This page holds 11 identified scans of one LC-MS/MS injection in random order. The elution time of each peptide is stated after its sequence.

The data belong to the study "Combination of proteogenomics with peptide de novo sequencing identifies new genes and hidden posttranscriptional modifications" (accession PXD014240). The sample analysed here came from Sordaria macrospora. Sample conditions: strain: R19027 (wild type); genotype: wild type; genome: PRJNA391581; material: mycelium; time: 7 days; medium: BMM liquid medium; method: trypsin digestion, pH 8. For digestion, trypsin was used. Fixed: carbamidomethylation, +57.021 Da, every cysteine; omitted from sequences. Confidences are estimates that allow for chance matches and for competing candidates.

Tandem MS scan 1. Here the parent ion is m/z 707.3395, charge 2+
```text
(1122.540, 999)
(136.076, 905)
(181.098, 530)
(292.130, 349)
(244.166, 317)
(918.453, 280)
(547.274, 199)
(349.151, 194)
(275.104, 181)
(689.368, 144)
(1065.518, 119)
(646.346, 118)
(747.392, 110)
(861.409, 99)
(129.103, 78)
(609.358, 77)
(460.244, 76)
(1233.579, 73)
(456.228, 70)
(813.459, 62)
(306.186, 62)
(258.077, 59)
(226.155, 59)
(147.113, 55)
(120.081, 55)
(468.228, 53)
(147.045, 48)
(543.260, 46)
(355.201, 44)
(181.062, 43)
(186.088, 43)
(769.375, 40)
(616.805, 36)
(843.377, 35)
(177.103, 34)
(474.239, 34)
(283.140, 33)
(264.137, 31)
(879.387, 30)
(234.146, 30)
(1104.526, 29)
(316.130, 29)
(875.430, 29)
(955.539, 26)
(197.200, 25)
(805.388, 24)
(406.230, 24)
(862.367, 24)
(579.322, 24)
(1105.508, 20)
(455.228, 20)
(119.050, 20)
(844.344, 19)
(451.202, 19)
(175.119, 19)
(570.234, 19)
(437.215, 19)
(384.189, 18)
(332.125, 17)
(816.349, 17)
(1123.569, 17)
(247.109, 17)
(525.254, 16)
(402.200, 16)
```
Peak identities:
  147.11 y1 +K
  244.17 y2 +P
  460.24 y4 +SE
  547.27 y5 +S
  646.35 y6 +V
  747.39 y7 +T
  918.45 y9 +GN
  1065.52 y10 +F
  1122.54 y11 +G
  292.13 b2 +YQ
  349.15 b3 +G
  129.10 y1-H2O
  226.16 y2-H2O
  355.20 y3-H2O
  1104.53 y11-H2O
  1105.51 y11-NH3
  1233.58 y12-NH3
  616.81 y12-H2O^2
  275.10 b2-NH3
  332.13 b3-NH3
  264.14 a2
  186.09 int(QG)
  402.20 int(NTVS)
  120.08 imm(F)
  136.08 imm(Y)
Best match: YQGFGNTVSSEPK
Match confidence: 99%
Close rivals: -
tR = 26.7 min

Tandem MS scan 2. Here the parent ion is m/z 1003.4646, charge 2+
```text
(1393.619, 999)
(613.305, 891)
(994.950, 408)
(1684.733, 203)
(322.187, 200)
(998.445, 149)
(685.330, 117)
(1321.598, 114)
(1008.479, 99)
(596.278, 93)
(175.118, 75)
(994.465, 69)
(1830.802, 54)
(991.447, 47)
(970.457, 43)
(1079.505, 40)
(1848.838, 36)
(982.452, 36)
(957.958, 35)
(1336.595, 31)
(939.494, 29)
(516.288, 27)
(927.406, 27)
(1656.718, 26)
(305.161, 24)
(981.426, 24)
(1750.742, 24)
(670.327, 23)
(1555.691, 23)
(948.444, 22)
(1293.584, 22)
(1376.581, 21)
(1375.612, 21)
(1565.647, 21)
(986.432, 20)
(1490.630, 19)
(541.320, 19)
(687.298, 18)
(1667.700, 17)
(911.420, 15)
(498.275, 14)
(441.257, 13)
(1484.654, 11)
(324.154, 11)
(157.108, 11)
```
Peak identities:
  175.12 y1 +R
  322.19 y2 +F
  685.33 y5 +YAE
  911.42 y7 +PE
  1008.48 y8 +P
  1079.51 y9 +A
  1336.60 y11 +PC
  1393.62 y12 +G
  1565.65 y14 +GD
  1750.74 y16 +AN
  441.26 b4
  498.28 b5 +G
  613.31 b6 +D
  670.33 b7 +G
  927.41 b9 +PC
  998.45 b10 +A
  1321.60 b13 +PPE
  1484.65 b14 +Y
  1555.69 b15 +A
  1684.73 b16 +E
  157.11 y1-H2O
  305.16 y2-NH3
  991.45 y8-NH3
  1375.61 y12-H2O
  1376.58 y12-NH3
  1490.63 y13-H2O
  596.28 b6-NH3
  981.43 b10-NH3
  1667.70 b16-NH3
  994.47 precursor-H2O^2
  994.95 precursor-NH3^2
  324.15 int(PPE)
  687.30 int(PPEYAE)
Best match: RVANGDGPCAPPEYAEFR
Match confidence: 99%
Close rivals: -
tR = 35.2 min

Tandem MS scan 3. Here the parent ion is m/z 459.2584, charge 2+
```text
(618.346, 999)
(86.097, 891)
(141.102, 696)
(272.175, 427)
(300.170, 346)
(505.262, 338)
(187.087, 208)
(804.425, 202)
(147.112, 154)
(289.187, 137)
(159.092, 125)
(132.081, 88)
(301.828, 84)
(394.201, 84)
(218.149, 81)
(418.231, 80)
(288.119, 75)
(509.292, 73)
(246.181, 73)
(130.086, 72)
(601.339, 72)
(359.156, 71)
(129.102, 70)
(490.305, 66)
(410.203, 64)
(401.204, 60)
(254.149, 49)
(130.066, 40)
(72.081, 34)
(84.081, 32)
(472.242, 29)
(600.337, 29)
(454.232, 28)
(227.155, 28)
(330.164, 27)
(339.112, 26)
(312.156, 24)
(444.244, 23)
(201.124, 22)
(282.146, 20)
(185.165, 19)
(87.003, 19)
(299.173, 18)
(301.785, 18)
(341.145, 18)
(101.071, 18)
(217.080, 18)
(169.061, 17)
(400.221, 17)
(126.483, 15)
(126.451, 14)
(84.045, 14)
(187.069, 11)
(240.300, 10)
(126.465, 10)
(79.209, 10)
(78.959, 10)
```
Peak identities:
  147.11 y1 +K
  218.15 y2 +A
  289.19 y3 +A
  418.23 y4 +E
  505.26 y5 +S
  618.35 y6 +L
  804.43 y7 +W
  300.17 b2 +LW
  129.10 y1-H2O
  130.09 y1-NH3
  201.12 y2-NH3
  400.22 y4-H2O
  401.20 y4-NH3
  600.34 y6-H2O
  394.20 y7-NH3^2
  272.18 a2
  217.08 int(SE)
  288.12 int(SEA)
  312.16 int(LSE-H2O)
  330.16 int(LSE)
  359.16 int(SEAA)
  84.05 imm(E-H2O)
  84.08 imm(K-NH3)
  86.10 imm(L/I)
  159.09 imm(W)
Best match: LWLSEAAK
Match confidence: 99%
Close rivals: -
tR = 37.3 min

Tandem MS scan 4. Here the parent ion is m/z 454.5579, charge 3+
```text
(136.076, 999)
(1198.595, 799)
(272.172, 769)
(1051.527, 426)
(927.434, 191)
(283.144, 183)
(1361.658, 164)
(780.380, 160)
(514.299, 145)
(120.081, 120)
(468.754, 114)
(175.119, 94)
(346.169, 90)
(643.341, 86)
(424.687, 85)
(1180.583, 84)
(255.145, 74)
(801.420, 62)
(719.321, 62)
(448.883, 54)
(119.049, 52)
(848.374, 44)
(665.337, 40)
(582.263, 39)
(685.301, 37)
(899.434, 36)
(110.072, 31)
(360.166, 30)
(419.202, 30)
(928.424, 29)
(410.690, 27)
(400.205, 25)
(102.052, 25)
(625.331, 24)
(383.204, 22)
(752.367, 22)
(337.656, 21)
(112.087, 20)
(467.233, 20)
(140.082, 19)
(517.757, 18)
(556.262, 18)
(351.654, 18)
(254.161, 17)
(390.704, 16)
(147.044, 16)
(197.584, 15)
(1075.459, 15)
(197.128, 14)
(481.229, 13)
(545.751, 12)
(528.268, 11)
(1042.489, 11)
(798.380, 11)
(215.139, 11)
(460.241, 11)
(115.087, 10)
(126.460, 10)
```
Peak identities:
  175.12 y1 +R
  272.17 y2 +P
  514.30 y4 +IE
  643.34 y5 +E
  390.70 y6^2 +H
  468.75 y7^2 +R
  1051.53 y8 +D
  1198.60 y9 +F
  400.21 y9^3
  582.26 b4
  719.32 b5 +H
  360.17 b5^2
  848.37 b6 +E
  424.69 b6^2
  481.23 b7^2 +I
  545.75 b8^2 +E
  254.16 y2-H2O
  255.15 y2-NH3
  383.20 y3-H2O
  625.33 y5-H2O
  460.24 y7-NH3^2
  517.76 y8-NH3^2
  1180.58 y9-H2O
  351.65 b5-NH3^2
  283.14 a2
  448.88 precursor-NH3^3
  1361.66 precursor
  419.20 int(FDR)
  556.26 int(FDRH)
  110.07 imm(H)
  112.09 imm(R-NH3)
  120.08 imm(F)
  136.08 imm(Y)
Best match: YFDRHEIEPR
Match confidence: 99%
Close rivals: -
tR = 16.1 min

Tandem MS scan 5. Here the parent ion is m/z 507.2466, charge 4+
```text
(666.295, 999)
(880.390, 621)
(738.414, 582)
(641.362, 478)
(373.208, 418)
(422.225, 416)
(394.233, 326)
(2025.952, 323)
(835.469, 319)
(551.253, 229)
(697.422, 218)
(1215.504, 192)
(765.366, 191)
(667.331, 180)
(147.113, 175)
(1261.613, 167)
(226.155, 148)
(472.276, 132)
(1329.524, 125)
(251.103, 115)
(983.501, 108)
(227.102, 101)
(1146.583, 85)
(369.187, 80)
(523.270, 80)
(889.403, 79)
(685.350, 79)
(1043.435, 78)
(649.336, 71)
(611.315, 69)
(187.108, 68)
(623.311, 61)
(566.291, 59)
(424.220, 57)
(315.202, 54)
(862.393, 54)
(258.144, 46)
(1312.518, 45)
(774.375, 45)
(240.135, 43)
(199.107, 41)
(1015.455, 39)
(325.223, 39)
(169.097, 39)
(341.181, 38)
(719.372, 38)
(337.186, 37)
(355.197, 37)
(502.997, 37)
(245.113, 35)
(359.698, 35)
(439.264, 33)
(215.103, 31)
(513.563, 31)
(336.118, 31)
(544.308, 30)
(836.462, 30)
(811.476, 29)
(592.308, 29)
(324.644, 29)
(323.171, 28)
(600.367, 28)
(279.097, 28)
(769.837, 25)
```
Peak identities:
  147.11 y1 +K
  373.21 y3 +PE
  187.11 y3^2
  472.28 y4 +V
  600.37 y5 +K
  697.42 y6 +P
  811.48 y7 +N
  983.50 y9 +GD
  1146.58 y10 +Y
  1261.61 y11 +D
  422.23 b4
  666.30 b6 +ED
  765.37 b7 +V
  880.39 b8 +D
  1043.44 b9 +Y
  1215.50 b11 +GD
  1329.52 b12 +N
  258.14 y2-H2O
  355.20 y3-H2O
  324.64 b6-H2O^2
  862.39 b8-H2O
  1312.52 b12-NH3
  394.23 a4
  1015.46 a9
  503.00 precursor-NH3^4
  2025.95 precursor
  199.11 int(PE-CO)
  215.10 int(DV)
  226.16 int(PK)
  227.10 int(PE)
  251.10 int(DY-CO)
  279.10 int(DY)
  325.22 int(PKV)
  336.12 int(DYG)
  439.26 int(NPKV)
Best match: GRAHEDVDYGDNPKVPEK
Match confidence: 99%
Close rivals: -
Likely interfering peptide: ESKPAATPPPAASPAK/3 at m/z 507.28, with y3 315.20, y6 544.31, y7 641.36, b7 685.35, y8 738.41, y9 835.47
tR = 9.7 min

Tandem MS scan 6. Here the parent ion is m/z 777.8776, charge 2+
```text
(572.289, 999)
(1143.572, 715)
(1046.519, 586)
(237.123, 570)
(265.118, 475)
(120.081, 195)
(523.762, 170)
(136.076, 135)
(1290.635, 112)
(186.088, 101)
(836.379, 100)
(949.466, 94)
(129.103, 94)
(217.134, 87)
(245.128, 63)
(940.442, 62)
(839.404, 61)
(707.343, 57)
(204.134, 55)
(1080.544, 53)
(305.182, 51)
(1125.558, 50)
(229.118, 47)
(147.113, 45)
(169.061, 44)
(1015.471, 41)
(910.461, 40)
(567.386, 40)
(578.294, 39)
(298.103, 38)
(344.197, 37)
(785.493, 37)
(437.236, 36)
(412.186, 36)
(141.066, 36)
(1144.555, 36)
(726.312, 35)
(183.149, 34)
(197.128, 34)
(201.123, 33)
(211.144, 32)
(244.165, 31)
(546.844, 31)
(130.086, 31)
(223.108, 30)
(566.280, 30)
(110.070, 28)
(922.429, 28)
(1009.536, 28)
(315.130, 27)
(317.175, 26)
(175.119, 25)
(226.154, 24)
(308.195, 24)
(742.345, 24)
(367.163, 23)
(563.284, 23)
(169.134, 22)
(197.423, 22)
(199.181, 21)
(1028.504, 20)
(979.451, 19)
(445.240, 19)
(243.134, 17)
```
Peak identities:
  147.11 y1 +K
  204.13 y2 +G
  305.18 y3 +T
  578.29 y5 +CL
  707.34 y6 +E
  836.38 y7 +E
  949.47 y8 +L
  1046.52 y9 +P
  523.76 y9^2
  1143.57 y10 +P
  572.29 y10^2
  1290.64 y11 +F
  265.12 b2 +TY
  412.19 b3 +F
  129.10 y1-H2O
  130.09 y1-NH3
  1028.50 y9-H2O
  1125.56 y10-H2O
  563.28 y10-H2O^2
  237.12 a2
  183.15 int(PL-CO)
  211.14 int(PL)
  217.13 int(FP-CO)
  243.13 int(LE)
  245.13 int(FP)
  308.20 int(PPL)
  437.24 int(PPLE)
  566.28 int(PPLEE)
  726.31 int(PPLEEC)
  742.35 int(PLEECL)
  120.08 imm(F)
  136.08 imm(Y)
Best match: TYFPPLEECLTGK
Match confidence: 99%
Close rivals: -
tR = 65.0 min

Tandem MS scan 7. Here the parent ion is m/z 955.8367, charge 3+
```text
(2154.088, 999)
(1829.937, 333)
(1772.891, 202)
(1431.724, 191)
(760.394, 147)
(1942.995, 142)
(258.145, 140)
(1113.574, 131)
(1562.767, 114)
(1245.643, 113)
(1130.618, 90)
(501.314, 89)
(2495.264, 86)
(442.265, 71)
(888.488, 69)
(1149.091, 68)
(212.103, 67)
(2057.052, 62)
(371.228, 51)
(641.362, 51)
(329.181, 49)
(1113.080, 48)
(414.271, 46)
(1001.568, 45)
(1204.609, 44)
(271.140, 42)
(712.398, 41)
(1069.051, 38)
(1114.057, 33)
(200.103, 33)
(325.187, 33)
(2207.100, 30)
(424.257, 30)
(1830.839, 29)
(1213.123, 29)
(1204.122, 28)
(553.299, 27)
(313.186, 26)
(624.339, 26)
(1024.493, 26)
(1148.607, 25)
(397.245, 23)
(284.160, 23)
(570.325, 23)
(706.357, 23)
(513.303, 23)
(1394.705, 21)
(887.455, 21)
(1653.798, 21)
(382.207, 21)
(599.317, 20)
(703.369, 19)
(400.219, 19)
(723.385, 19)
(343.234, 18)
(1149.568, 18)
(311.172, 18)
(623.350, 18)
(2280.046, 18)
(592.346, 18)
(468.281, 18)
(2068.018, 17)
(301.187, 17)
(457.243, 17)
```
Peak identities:
  501.31 y4
  703.37 y6 +SD
  760.39 y7 +G
  888.49 y8 +K
  1001.57 y9 +L
  1130.62 y10 +E
  1245.64 y11 +D
  1431.72 y12 +W
  1562.77 y13 +M
  1772.89 y15 +PL
  1829.94 y16 +G
  1943.00 y17 +I
  2057.05 y18 +N
  2154.09 y19 +P
  1113.08 y20^2 +A
  2495.26 y23 +AQA
  258.15 b3 +SGI
  371.23 b4 +L
  442.27 b5 +A
  570.33 b6 +Q
  641.36 b7 +A
  712.40 b8 +A
  599.32 y5-NH3
  1069.05 y19-NH3^2
  424.26 b5-H2O
  553.30 b6-NH3
  623.35 b7-H2O
  624.34 b7-NH3
  343.23 a4
  414.27 a5
  200.10 int(AQ)
  212.10 int(PN)
  271.14 int(AQA)
  313.19 int(LAQ)
  325.19 int(PNI)
  382.21 int(PNIG)
  592.35 int(PNIGPL)
Best match: SGILAQAAPNIGPLMWDELKGSDNIVR
Match confidence: 99%
Close rivals: -
tR = 87.8 min

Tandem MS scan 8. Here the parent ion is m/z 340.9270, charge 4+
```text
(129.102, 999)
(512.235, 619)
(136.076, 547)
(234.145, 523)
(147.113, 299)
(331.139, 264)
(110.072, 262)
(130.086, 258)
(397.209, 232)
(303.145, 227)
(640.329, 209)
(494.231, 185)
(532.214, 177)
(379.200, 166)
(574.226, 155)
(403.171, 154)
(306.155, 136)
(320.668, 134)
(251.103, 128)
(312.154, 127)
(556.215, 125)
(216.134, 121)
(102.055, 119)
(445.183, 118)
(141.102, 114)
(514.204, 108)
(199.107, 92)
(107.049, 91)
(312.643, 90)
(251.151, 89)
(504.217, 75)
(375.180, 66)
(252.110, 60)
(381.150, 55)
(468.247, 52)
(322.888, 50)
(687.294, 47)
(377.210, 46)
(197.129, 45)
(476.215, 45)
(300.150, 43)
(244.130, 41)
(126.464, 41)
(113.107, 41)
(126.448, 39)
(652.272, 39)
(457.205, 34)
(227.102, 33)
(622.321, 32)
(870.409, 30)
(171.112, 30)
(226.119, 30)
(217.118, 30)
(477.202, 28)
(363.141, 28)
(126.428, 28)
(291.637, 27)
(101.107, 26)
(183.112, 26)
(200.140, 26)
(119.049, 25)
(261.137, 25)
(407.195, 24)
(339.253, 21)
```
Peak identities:
  147.11 y1 +K
  234.15 y2 +S
  397.21 y3 +Y
  199.11 y3^2
  512.24 y4 +D
  640.33 y5 +K
  320.67 y5^2
  377.21 y6^2 +I
  129.10 y1-H2O
  130.09 y1-NH3
  216.13 y2-H2O
  217.12 y2-NH3
  379.20 y3-H2O
  622.32 y5-H2O
  312.15 y5-NH3^2
  200.14 a2
  244.13 int(KD)
  251.10 int(YS)
  251.15 int(LH)
  252.11 int(HN)
  363.14 int(HNE-H2O)
  381.15 int(HNE)
  407.20 int(KDY)
  101.11 imm(K)
  102.06 imm(E)
  110.07 imm(H)
  136.08 imm(Y)
Best match: NLHNEIKDYSK
Match confidence: 99%
Close rivals: -
tR = 7.7 min

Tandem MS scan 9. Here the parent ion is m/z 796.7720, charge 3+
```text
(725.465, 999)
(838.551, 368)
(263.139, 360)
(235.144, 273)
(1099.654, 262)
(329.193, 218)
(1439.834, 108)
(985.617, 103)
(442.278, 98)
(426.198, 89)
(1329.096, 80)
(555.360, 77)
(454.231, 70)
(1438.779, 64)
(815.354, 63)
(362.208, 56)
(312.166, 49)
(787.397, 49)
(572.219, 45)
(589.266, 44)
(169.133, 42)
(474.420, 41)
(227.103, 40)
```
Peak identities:
  329.19 y3 +GPR
  442.28 y4 +I
  555.36 y5 +L
  725.47 y7 +GL
  838.55 y8 +I
  985.62 y9 +F
  1099.65 y10 +N
  263.14 b2 +VY
  362.21 b3 +V
  787.40 b7
  312.17 y3-NH3
  235.14 a2
  227.10 int(PE)
  426.20 int(PVND)
  454.23 int(PEIN)
Best match: VYVPVNDYPEINFIGLLIGPR
Match confidence: 99%
Close rivals: -
tR = 119.4 min

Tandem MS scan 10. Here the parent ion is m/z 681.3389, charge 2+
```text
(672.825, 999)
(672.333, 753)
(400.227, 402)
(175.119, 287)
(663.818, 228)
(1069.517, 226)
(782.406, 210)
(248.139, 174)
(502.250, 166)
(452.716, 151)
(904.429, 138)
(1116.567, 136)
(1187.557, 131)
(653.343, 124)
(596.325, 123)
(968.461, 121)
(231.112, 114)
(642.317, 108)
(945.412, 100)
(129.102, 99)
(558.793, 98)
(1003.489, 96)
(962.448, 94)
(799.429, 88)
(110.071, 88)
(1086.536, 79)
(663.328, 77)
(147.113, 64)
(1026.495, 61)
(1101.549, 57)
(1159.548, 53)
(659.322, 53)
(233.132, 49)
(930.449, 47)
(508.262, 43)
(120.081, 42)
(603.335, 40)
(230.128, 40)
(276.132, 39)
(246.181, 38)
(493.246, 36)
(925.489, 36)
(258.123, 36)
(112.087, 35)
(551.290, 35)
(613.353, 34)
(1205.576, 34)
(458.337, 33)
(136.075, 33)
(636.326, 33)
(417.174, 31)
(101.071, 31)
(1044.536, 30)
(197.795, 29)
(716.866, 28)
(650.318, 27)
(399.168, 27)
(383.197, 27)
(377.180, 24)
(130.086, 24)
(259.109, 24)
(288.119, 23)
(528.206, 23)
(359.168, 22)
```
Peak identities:
  175.12 y1 +R
  400.23 y3 +PQ
  613.35 y5 +GR
  799.43 y6 +W
  493.25 y8^2 +GE
  1086.54 y9 +T
  276.13 b2 +QF
  377.18 b3 +T
  962.45 b8
  1187.56 b10 +PQ
  383.20 y3-NH3
  596.33 y5-NH3
  782.41 y6-NH3
  968.46 y8-NH3
  1069.52 y9-NH3
  258.12 b2-H2O
  259.11 b2-NH3
  359.17 b3-H2O
  417.17 b4-NH3
  945.41 b8-NH3
  101.07 a1
  248.14 a2
  672.33 precursor-H2O^2
  672.83 precursor-NH3^2
  288.12 int(TGE)
  112.09 imm(R-NH3)
  120.08 imm(F)
Best match: QFTGEWGRPQR
Match confidence: 99%
Close rivals: -
tR = 20.5 min

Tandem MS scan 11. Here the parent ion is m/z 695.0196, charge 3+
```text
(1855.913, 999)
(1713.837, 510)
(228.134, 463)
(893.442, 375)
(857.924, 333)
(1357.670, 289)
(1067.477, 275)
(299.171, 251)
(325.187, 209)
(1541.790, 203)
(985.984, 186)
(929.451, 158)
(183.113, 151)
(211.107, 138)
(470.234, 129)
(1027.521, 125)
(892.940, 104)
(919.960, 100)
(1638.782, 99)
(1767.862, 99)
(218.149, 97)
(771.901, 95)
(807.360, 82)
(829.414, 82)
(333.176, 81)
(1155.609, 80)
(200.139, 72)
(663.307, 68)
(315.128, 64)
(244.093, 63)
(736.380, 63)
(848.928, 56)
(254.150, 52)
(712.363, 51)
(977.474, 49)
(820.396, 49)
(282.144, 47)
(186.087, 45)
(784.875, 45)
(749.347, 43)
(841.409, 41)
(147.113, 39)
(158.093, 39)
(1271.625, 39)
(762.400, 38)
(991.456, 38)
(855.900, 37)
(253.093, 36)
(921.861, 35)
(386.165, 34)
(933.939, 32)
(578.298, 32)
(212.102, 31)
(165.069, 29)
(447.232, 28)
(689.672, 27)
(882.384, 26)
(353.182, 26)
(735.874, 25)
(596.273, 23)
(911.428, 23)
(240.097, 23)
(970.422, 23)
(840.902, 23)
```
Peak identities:
  147.11 y1 +K
  218.15 y2 +A
  333.18 y3 +D
  470.23 y4 +H
  841.41 y7 +ENK
  1027.52 y9 +VS
  1357.67 y12 +SDK
  735.87 y13^2 +I
  1541.79 y14 +A
  1713.84 y16 +GD
  892.94 y17^2 +A
  1855.91 y18 +A
  228.13 b2 +LN
  299.17 b3 +A
  1155.61 b12
  578.30 b12^2
  762.40 y14-H2O^2
  820.40 y15-NH3^2
  1767.86 y17-NH3
  211.11 b2-NH3
  282.14 b3-NH3
  353.18 b4-NH3
  200.14 a2
  158.09 int(NA-CO)
  186.09 int(NA)
  244.09 int(EN)
  253.09 int(HD)
  315.13 int(AAGD)
Best match: LNAAGDAISDKVSENKHDAK
Match confidence: 99%
Close rivals: -
tR = 12.0 min